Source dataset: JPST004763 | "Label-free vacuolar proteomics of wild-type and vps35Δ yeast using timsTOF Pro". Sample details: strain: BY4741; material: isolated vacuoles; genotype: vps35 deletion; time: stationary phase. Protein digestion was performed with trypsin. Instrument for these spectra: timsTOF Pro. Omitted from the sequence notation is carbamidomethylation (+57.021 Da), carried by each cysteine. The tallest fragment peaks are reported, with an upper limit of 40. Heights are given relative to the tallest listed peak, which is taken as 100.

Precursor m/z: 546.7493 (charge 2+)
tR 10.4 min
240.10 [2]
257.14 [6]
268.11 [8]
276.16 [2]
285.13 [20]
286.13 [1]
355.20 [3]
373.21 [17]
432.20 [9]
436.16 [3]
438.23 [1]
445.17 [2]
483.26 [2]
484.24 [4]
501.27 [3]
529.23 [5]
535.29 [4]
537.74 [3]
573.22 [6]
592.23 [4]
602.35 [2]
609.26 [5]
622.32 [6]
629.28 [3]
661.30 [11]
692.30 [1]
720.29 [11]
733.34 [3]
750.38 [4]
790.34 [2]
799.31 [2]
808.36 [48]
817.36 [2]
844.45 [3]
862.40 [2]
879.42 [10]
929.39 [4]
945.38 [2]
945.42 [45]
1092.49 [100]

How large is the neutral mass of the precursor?
Taking the proton mass 1.00728 off the m/z and then multiplying by 2 gives 1091.484 Da.

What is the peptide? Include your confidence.
FHFCQPEK
Estimated confidence: 99%

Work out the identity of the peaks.
257.14: a2, 276.16: y2, 285.13: b2, 355.20: y3-H2O, 373.21: y3, 432.20: b3, 436.16: int. FCQ, 445.17: int. HFC, 483.26: y4-H2O, 484.24: y4-NH3, 501.27: y4, 537.74: precursor-H2O++, 592.23: b4, 661.30: y5, 692.30: a5, 720.29: b5, 808.36: y6, 817.36: b6, 945.42: y7, 1092.49: precursor